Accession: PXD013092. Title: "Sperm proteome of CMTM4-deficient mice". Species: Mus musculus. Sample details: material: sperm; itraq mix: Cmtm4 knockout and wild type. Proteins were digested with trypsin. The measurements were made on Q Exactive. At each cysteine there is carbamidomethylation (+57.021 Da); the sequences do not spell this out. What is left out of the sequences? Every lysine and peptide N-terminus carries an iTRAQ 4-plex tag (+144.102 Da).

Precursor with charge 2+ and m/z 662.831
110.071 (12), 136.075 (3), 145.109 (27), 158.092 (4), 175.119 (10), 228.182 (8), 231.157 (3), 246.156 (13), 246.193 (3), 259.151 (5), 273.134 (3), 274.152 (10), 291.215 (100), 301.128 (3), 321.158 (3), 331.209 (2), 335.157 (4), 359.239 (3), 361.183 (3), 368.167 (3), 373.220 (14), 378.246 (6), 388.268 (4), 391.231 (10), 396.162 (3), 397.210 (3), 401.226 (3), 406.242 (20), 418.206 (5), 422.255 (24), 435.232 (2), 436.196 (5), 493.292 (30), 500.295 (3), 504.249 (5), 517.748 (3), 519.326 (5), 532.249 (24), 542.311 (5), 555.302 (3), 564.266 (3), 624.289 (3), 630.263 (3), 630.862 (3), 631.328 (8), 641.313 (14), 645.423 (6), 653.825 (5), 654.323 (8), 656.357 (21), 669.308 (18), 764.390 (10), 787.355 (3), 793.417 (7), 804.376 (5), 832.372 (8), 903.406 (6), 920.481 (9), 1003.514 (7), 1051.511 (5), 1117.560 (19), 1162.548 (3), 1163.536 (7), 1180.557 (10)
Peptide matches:
- ESGNHYAMK: 0.99
Molecular formula: C51[13C]6H89N15[15N]2O17S
Calculated monoisotopic mass: 1323.6485 Da
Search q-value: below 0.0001
Protein: cAMP-dependent protein kinase catalytic subunit alpha (Prkaca, P05132)
Position in protein: 65-73
Stretches of unproven order: none
Ion assignments: y1 291.215 | y2 422.255 | y3 493.292 | y4 656.357 | y5 793.417 | y5 2+ 397.210 | y8 1051.511 | b1 274.152 | b2 361.183 | b3 418.206 | b4 532.249 | b5 669.308 | b5 2+ 335.157 | b6 832.372 | b7 903.406 | y8-NH3 2+ 517.748 | a1 246.156 | a5 641.313 | a6 804.376 | precursor-H2O 2+ 653.825 | precursor-NH3 2+ 654.323 | internal HY-CO 273.134 | internal HY 301.128 | internal SGNH 396.162 | H immonium 110.071 | Y immonium 136.075 | intact tag 145.109